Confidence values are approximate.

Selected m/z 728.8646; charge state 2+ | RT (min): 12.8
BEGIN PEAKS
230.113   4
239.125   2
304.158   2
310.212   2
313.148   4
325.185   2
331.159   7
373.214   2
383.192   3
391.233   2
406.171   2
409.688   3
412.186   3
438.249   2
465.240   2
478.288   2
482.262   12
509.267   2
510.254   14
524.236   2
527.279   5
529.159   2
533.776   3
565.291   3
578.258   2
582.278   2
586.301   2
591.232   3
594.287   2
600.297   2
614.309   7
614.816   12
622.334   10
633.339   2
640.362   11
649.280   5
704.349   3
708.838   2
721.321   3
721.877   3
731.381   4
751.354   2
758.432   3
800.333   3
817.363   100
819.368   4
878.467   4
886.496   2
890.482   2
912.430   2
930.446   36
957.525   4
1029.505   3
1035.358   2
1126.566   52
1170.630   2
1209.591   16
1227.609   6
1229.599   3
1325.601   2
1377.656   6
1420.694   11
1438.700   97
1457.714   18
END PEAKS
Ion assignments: [(304.158, "y2 +ER"), (649.280, "y5 +SEE"), (817.363, "y7 +PA"), (930.446, "y8 +L"), (1029.505, "y9 +V"), (1126.566, "y10 +P"), (1227.609, "y11 +T"), (614.309, "y11 2+"), (230.113, "b2 +QT"), (331.159, "b3 +T"), (527.279, "b5 +PV"), (640.362, "b6 +L"), (800.333, "y7-NH3"), (912.430, "y8-H2O"), (313.148, "b3-H2O"), (509.267, "b5-H2O"), (510.254, "b5-NH3"), (310.212, "internal-PVL")]
Sequence: QTTPVLPASEEER - firm
Modifications: none; Precursor error: -4.0 ppm; Backbone bonds with an ion: 7 of 12; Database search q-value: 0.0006; Peptide ends: one end was not made by the enzyme; Residues whose order the peaks leave open: Q1-T2, P7-A8, S9-E11, E12-R13

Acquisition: Cleaved with trypsin. Spectra from timsTOF Pro.